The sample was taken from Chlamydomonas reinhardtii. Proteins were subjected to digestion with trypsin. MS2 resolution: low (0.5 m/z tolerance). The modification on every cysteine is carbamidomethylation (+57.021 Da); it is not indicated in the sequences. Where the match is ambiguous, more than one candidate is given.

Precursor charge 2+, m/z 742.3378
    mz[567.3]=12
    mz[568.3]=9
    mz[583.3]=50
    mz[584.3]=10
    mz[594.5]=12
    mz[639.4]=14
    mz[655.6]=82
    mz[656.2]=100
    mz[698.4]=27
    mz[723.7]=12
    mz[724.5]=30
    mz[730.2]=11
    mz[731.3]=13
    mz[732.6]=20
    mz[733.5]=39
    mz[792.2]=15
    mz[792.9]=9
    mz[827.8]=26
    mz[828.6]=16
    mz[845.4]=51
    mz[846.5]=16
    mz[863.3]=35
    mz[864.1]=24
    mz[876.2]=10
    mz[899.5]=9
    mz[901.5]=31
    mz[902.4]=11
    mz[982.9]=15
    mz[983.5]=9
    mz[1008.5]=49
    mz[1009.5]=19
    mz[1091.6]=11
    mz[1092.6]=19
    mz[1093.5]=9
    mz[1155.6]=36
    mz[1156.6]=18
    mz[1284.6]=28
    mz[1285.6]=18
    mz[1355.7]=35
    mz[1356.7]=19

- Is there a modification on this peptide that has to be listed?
  No.

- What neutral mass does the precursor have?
  Multiplying (m/z − 1.00728) by 2 gives a neutral mass of 1482.661 Da.

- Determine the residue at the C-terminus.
  Arginine, i.e. R.

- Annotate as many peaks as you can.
  - 583.3: y4
- 698.4: y5
- 845.4: y6
- 1008.5: y7
- 1155.6: y8
- 1284.6: y9
- 1355.7: y10
- 639.4: b5
- 901.5: b7
- 655.6: b10²⁺
- 733.5: precursor-H2O²⁺
- 584.3: y4 13C
- 846.5: y6 13C
- 902.4: b7 13C
- 1009.5: y7 13C
- 1156.6: y8 13C
- 1285.6: y9 13C
- 1356.7: y10 13C

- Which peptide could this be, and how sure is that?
  1) KAEFYFDYNMR, confident, 99%

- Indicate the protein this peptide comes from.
  Pherophorin domain-containing protein (CHLRE_05g238650v5, A0A2K3DT03), residues 460 to 470; it is shared, with other genes numbering 1.

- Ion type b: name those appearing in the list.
  b5, b7 and b10.

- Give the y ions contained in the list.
  y4, y5, y6, y7, y8, y9 and y10.

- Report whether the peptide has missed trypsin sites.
  1: after K1.